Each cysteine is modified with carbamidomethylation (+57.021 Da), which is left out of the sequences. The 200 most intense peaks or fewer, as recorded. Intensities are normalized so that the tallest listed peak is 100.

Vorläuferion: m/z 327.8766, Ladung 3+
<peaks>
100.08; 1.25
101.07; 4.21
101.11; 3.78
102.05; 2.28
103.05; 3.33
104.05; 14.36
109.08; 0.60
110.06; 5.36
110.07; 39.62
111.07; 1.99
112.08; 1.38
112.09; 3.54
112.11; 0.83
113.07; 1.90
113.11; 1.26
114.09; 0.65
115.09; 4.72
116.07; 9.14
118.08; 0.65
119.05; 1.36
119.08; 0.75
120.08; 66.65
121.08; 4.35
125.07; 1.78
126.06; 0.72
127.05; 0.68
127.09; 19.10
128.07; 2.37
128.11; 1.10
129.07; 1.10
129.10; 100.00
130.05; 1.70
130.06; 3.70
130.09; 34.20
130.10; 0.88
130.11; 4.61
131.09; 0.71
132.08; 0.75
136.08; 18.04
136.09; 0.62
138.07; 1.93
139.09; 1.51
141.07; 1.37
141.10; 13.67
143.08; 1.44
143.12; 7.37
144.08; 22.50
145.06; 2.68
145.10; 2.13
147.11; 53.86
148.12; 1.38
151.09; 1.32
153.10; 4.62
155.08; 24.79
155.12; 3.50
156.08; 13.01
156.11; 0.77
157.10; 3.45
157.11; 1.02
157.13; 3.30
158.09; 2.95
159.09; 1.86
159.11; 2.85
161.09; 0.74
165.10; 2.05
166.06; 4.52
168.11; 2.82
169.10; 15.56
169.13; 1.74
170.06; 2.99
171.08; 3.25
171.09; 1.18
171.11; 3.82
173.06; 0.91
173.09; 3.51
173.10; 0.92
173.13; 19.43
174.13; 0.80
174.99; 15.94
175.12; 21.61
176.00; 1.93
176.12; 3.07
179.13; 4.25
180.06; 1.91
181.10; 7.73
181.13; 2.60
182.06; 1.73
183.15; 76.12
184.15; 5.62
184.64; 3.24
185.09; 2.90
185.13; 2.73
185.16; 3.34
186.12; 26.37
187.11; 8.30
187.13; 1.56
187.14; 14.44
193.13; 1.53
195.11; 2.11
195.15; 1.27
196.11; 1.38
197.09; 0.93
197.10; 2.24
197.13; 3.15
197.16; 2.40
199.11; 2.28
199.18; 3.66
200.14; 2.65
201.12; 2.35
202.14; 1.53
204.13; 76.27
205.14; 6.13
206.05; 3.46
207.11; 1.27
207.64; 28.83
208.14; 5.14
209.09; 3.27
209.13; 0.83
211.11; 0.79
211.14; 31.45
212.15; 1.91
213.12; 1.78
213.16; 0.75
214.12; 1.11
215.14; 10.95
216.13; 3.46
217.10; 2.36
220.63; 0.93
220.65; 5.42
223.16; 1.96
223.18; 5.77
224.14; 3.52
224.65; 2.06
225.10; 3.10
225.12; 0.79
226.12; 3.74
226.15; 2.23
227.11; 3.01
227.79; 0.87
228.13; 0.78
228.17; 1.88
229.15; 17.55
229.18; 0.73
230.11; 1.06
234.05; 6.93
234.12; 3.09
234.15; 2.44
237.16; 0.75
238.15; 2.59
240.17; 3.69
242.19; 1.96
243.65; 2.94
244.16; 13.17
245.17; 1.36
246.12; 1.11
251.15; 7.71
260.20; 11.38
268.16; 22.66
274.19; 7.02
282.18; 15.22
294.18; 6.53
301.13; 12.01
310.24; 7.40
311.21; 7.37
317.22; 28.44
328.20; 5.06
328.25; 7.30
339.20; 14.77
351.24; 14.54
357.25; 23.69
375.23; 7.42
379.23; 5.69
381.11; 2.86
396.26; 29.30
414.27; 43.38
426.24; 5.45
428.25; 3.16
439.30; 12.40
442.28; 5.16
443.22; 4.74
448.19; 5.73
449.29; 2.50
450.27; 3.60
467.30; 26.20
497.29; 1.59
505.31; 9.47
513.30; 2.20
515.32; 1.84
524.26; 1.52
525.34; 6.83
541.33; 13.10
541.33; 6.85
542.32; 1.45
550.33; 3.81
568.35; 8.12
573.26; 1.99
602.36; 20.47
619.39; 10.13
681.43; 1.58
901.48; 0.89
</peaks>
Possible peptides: {"KGPLATPIGK": "strong, 90%"}
Mods: none
Molecular formula: C45H80N12O12
Explained intensity: 38%
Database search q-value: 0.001
Specificity: one end was not made by the enzyme
Explained peaks:
y1-18	129.10
y2	204.13
y1	147.11
y4	414.27
y1-17	130.09
b4	396.26
y4(2+)	207.64
y3	317.22
b2	186.12
b5	467.30
int(GPL)	268.16
b2-17	169.10
int(PLA)	282.18
int(GPLA)	339.20
a5	439.30
y2-17	187.11
b6	568.35
y2 isotope	205.14
b4-17	379.23
y4(2+) isotope	208.14
b6-18	550.33
a1	101.11
b5-17	450.27
y3(2+)	159.11
b2-18	168.11
b5-18	449.29
y5	515.32
y7-18	681.43
b2 isotope	187.13
y1 isotope	148.12
y1-17 isotope	131.09

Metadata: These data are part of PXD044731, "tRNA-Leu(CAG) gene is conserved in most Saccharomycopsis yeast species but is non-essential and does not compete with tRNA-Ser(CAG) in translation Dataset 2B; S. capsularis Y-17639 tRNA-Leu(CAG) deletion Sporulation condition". This sample is of Saccharomycopsis capsularis origin. Sample details: strain: NRRL Y-17639; genotype: tRNA-Leu(CAG) deletion; material: cells; treatment: sporulation condition; medium: YM agar; time: 24 days at 25 °C. Digestion: trypsin. Instrument used: Q Exactive. Fragment peaks have been charge-reduced to 1+ wherever their charge could be determined.